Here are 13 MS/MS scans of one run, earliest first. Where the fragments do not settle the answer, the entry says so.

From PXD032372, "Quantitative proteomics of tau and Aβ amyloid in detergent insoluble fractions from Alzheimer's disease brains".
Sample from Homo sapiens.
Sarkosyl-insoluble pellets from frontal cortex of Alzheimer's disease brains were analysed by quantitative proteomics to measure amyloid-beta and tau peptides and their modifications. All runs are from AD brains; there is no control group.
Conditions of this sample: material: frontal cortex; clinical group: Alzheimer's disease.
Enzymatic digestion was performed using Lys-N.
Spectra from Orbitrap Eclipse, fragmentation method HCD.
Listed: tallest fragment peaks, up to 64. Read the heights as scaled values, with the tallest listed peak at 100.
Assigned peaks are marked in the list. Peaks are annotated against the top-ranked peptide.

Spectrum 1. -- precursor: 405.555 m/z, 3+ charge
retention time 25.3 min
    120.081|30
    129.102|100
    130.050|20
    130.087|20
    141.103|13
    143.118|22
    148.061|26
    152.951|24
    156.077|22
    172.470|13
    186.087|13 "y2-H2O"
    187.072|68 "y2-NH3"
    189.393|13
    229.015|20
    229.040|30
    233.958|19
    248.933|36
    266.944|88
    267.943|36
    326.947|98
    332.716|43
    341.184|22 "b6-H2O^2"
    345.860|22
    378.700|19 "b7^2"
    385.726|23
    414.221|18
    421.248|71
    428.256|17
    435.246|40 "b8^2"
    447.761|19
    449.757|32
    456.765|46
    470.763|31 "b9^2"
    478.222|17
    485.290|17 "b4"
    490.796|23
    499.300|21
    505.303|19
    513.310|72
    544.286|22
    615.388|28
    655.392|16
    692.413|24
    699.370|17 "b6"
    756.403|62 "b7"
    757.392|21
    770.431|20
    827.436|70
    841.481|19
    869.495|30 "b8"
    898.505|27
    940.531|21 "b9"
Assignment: KRAEVN(deam)GLAAQG
Confidence: 75%
Alternatives: none of these, probability 25%
Neutral mass: 1213.643 Da

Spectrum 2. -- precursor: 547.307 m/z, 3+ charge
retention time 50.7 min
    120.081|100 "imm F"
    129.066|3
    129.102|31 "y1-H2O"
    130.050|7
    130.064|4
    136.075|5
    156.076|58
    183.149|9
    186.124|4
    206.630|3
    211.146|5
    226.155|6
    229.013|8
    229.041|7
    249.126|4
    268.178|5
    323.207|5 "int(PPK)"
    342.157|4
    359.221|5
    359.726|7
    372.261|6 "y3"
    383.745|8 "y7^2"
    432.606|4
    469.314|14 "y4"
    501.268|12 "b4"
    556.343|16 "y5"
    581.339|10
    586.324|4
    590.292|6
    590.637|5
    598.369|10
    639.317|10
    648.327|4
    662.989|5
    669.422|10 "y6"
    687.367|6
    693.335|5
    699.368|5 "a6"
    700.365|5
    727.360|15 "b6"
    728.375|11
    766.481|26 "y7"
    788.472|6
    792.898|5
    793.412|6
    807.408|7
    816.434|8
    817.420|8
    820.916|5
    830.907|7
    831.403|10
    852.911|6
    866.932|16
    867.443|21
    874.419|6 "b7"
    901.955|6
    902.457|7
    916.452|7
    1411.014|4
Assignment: K(cam)ESVPEFPLSPPKK
Confidence: 45%
Alternatives: (cam)-KESVPEFPLSPPKK, probability 15%; KE(cam)SVPEFPLSPPKK, probability 15%; none of these, probability 25%
Same sequence; the site is what is uncertain.
Neutral mass: 1638.899 Da

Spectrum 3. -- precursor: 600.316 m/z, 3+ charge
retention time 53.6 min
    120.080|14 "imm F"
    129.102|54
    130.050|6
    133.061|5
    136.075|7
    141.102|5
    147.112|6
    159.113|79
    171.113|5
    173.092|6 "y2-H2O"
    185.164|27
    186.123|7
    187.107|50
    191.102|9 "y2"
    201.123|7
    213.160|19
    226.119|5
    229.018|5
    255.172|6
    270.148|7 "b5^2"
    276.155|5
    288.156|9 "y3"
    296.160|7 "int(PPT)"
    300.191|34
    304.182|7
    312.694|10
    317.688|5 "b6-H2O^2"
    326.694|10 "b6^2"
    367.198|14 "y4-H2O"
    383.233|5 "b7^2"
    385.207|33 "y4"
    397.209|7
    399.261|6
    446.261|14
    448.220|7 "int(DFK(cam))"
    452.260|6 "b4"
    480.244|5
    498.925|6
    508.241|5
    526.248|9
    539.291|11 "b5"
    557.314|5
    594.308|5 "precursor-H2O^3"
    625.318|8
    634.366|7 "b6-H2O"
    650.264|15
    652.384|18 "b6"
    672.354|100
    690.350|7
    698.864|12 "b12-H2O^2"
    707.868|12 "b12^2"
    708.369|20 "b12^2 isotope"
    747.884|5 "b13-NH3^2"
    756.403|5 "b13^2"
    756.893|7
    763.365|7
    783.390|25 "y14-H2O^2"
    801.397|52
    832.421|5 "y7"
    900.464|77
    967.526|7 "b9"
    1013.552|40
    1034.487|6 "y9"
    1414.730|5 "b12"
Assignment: KSVHSLISDFK(cam)DPPTA
Confidence: 35%
Alternatives: KSVHSLISDFKD(cam)PPTA, probability 35%; none of these, probability 30%
Same sequence; the site is what is uncertain.
Neutral mass: 1797.926 Da

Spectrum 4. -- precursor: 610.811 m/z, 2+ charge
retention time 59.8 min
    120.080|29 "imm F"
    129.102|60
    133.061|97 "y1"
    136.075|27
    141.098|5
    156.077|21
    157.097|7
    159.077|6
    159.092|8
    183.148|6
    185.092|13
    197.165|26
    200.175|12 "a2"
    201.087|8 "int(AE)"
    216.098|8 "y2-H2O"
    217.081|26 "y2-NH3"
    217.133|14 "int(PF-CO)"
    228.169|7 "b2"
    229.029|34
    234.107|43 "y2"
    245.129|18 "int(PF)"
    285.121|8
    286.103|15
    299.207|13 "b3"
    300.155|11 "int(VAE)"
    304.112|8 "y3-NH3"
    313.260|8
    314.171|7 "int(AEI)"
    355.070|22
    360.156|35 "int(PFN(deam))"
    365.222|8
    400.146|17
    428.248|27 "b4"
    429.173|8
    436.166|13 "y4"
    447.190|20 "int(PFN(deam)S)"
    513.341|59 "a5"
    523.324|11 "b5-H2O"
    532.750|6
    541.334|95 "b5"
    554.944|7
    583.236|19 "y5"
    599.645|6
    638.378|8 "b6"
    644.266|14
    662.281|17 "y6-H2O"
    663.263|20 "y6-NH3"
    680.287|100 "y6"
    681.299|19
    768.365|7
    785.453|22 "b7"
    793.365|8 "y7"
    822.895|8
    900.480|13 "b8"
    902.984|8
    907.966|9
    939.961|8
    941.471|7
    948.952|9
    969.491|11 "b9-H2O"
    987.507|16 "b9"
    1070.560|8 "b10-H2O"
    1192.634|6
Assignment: KVAEIPFN(deam)STN
Confidence: 99%
Neutral mass: 1219.607 Da

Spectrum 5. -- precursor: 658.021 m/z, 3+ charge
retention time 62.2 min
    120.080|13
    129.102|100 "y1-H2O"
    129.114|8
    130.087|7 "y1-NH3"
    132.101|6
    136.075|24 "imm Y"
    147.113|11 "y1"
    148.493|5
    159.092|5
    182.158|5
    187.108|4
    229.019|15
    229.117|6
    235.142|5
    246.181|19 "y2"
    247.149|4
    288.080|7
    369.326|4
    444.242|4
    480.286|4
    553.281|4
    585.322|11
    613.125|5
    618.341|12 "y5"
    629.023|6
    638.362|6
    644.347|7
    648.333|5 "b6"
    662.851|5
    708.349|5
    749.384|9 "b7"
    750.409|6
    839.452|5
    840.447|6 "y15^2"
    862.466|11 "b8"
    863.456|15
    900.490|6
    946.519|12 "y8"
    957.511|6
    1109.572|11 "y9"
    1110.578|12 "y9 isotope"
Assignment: KYVAADTLYSQIKEDVK isolated at M+1
Confidence: 99%
Neutral mass: 1971.041 Da (M+1 peak)

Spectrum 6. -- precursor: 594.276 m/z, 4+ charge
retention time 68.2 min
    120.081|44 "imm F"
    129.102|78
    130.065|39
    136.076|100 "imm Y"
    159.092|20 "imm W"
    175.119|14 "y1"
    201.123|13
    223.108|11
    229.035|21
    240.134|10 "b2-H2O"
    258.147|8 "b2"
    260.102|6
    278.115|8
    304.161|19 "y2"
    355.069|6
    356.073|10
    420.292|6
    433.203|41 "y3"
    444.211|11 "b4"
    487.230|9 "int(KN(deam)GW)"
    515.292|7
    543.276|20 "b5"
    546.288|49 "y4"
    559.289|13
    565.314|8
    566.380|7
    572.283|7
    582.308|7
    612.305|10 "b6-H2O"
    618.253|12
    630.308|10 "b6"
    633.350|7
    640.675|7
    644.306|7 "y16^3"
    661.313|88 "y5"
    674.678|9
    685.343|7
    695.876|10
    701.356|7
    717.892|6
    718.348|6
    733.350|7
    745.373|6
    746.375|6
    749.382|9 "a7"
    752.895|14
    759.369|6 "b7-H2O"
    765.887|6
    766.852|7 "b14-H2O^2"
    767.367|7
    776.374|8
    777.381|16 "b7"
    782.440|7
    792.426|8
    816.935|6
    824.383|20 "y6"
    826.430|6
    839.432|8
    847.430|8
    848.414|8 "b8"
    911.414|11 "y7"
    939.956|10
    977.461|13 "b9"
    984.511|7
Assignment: KEDAVSFAEKN(deam)GWSYDIEER
Confidence: 90%
Neutral mass: 2373.075 Da

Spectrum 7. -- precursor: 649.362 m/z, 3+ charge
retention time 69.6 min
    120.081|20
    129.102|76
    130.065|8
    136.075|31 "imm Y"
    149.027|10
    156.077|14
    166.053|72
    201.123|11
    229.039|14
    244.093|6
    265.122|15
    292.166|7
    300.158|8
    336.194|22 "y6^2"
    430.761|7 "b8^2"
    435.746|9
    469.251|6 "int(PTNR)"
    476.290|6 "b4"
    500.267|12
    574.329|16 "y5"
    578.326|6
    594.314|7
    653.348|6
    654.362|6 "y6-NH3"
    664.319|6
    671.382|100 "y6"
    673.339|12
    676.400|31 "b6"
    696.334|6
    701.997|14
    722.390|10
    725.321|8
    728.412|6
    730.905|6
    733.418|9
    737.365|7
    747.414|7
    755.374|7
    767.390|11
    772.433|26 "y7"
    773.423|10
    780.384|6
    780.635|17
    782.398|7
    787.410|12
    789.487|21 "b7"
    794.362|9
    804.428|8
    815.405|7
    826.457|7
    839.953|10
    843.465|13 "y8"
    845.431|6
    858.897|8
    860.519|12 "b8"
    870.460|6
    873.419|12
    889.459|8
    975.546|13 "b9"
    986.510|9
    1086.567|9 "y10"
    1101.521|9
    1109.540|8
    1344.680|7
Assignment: KAYLTVLADQATPTNRLA
Confidence: 99%
Neutral mass: 1945.064 Da

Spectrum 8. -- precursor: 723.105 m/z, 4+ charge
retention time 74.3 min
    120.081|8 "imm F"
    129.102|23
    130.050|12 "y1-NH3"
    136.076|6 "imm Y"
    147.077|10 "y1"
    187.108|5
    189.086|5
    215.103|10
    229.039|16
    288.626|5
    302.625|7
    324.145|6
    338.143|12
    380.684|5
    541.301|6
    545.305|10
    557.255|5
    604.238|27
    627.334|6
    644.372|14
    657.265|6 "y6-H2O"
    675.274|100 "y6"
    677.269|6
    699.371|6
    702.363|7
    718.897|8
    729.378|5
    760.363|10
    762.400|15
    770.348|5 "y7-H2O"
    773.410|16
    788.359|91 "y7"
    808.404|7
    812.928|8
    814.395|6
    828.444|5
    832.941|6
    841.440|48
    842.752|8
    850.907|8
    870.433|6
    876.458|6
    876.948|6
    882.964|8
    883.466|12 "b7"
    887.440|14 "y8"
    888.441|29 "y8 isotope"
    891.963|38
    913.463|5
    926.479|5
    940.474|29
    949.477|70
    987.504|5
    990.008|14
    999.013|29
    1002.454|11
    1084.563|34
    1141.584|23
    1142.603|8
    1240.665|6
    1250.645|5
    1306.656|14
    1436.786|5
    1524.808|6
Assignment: KTTYFEIFTAGAGTGEVEVVIQDPMGQ isolated at M+1
Confidence: 60%
Alternatives: none of these, probability 40%
Neutral mass: 2888.391 Da (M+1 peak)

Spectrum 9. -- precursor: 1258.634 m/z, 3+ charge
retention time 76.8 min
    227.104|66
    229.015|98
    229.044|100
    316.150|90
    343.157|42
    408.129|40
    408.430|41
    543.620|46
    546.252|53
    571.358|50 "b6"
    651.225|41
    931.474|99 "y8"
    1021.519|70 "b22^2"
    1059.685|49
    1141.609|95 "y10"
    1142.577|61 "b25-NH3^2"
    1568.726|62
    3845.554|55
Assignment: KVGGTKPAGGDFGEVLNSAANASATTTEPLPEKTQESL isolated at M+1
Confidence: 60%
Alternatives: none of these, probability 40%
Neutral mass: 3772.880 Da (M+1 peak)

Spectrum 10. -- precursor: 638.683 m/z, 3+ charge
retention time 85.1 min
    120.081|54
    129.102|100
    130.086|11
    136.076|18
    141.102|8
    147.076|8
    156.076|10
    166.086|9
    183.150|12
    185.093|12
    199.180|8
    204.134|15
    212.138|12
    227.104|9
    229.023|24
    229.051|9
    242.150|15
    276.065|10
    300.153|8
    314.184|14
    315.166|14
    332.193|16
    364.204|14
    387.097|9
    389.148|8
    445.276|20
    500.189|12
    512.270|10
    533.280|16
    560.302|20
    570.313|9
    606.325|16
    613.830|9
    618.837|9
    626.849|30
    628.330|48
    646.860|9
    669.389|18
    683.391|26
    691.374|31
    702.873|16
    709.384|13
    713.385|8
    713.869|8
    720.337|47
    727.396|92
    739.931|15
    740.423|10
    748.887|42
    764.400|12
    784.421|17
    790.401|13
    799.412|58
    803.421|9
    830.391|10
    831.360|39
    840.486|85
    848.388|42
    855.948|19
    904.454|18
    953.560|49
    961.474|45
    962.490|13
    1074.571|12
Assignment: not identified
Neutral mass: 1913.027 Da

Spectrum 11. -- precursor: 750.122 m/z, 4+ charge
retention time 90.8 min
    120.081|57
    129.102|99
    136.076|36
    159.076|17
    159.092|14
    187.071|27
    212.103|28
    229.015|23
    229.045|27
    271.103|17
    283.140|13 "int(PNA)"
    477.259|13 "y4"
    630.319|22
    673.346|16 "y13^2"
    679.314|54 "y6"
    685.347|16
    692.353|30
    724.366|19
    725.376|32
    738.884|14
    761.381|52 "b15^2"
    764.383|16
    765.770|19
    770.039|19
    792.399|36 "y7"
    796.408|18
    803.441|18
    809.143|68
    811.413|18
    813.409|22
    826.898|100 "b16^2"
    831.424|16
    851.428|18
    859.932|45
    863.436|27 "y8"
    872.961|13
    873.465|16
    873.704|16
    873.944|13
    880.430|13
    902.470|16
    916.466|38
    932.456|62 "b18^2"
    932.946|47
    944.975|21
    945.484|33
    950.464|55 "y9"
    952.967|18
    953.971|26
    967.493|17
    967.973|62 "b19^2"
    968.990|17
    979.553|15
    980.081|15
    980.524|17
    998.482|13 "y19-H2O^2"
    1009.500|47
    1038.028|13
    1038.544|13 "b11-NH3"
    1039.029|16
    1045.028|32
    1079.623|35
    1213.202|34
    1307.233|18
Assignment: KVADALTN(deam)AVAHVDDMPNALSALSDLHAH
Confidence: 75%
Alternatives: none of these, probability 25%
Neutral mass: 2996.459 Da

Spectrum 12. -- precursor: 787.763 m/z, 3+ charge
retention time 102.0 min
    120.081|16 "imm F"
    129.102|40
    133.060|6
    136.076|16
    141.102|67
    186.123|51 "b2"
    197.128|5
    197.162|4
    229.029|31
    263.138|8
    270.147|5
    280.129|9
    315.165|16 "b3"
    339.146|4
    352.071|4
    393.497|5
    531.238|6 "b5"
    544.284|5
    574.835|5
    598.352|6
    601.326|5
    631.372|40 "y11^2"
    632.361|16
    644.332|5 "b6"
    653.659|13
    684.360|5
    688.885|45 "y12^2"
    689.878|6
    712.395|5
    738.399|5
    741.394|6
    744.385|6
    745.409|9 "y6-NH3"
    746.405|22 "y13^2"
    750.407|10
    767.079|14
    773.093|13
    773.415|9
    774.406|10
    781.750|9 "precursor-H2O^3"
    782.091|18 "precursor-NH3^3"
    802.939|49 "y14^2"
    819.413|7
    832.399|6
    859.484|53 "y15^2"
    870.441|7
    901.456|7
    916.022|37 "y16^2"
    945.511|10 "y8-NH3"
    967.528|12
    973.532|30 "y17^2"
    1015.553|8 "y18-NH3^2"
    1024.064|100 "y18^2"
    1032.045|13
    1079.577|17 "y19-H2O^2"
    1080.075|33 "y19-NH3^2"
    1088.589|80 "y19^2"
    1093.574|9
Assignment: GKETDLLLDDSLVSIFGNRRL
Confidence: 90%
Neutral mass: 2360.267 Da

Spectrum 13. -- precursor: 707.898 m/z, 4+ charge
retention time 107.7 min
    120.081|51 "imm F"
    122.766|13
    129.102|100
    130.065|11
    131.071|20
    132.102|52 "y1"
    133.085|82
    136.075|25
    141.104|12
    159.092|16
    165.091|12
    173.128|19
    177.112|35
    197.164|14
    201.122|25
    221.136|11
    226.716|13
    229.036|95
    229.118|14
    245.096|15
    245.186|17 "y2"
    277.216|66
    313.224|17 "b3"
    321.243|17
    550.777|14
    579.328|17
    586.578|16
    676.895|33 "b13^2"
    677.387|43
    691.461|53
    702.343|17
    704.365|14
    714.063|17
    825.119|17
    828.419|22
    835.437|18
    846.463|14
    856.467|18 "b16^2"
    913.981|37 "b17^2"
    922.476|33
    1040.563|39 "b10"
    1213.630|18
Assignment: KALPSSEDLVKLAPDFDKIVESLSLL isolated at M+1
Confidence: 90%
Neutral mass: 2827.563 Da (M+1 peak)